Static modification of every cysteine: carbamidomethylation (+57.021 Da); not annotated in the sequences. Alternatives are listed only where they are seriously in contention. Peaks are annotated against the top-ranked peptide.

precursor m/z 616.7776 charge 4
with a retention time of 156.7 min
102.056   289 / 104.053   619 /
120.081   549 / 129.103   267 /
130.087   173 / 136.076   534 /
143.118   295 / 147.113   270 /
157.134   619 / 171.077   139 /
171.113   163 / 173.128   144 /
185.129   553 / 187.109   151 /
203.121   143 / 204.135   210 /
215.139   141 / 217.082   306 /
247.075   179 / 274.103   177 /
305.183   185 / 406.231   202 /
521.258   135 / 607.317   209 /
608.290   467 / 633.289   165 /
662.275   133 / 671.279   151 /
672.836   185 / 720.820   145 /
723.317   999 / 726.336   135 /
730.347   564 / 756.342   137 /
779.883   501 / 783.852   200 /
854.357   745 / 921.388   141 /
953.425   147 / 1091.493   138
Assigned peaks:
- 147.113: y1 +K
- 204.135: y2 +G
- 305.183: y3 +T
- 406.231: y4 +T
- 521.258: y5 +D
- 608.290: y6 +S
- 723.317: y7 +D
- 854.357: y8 +M
- 953.425: y9 +V
- 217.082: b2 +TD
- 274.103: b3 +G
- 671.279: b12^2+
- 720.820: b13^2+ +V
- 756.342: b14^2+ +A
- 129.103: y1-H2O
- 130.087: y1-NH3
- 187.109: y2-NH3
- 662.275: b12-H2O^2+
- 143.118: internal GI-CO
- 171.113: internal GI
- 247.075: internal MD
- 104.053: immonium M
- 120.081: immonium F
Potential peptides:
#1 TDGFGIDTCRSMVAVMDSDTTGK: secure
PTMs: only the fixed ones; Formula: C99H162N28O39S3; Backbone bonds with an ion: 13 of 22; Measured neutral mass: 2463.081 Da; Residues whose order the peaks leave open: T1-D2, F4-M12

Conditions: Sampled organism(s): Homo sapiens. The peptides result from digestion with trypsin. Acquired with HCD fragmentation.